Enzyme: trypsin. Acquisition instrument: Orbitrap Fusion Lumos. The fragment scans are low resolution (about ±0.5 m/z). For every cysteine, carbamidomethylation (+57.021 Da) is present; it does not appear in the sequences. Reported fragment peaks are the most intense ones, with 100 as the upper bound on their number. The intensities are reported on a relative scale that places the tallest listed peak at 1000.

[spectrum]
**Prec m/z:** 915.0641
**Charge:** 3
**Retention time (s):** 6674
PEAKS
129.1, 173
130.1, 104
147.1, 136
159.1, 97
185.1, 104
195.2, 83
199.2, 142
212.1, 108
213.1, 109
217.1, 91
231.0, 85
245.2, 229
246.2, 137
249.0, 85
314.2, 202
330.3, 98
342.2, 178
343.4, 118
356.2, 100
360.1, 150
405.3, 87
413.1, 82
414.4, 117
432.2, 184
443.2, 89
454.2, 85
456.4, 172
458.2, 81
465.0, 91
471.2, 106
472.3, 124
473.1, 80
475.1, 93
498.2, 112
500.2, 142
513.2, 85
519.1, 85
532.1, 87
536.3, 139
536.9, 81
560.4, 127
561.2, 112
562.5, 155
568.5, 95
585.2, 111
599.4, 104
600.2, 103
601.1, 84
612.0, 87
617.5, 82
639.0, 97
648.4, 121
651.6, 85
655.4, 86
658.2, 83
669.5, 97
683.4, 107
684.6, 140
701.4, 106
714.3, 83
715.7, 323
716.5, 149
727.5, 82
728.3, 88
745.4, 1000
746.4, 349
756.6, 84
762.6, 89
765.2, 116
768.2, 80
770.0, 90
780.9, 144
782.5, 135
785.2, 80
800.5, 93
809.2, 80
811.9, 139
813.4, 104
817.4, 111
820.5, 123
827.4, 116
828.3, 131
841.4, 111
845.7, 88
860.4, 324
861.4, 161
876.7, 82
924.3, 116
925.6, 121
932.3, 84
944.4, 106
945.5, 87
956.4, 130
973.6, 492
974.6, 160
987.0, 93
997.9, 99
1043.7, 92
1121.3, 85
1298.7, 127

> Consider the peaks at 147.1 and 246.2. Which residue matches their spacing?
A residue mass of 99.1, that of valine (V), matches the observed gap of 99.1.

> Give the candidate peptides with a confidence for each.
KQKES[+79.9663]EDEDEDDEIIDPSEWVK - 99%

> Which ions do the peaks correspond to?
147.1 (y1), 246.2 (y2), 432.2 (y3), 648.4 (y5), 745.4 (y6), 860.4 (y7), 973.6 (y8), 827.4 (b7-H3PO4), 414.4 (b7-H3PO4^2), 536.3 (b9-H3PO4^2), 658.2 (b11-H3PO4^2), 715.7 (b12-H3PO4^2), 129.1 (y1-H2O or b2^2), 956.4 (b8-H3PO4 or y8-NH3), 159.1 (imm(W)), 746.4 (y6+i), 861.4 (y7+i), 974.6 (y8+i)

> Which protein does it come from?
Maintenance of telomere capping protein 1 (MTC1, P47018), residues 432 to 453.

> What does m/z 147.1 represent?
m/z 147.1 is labelled y1, which refers to the last residue (K), charge 1+.

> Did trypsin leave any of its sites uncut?
The number of missed sites is 2: after K1 and K3.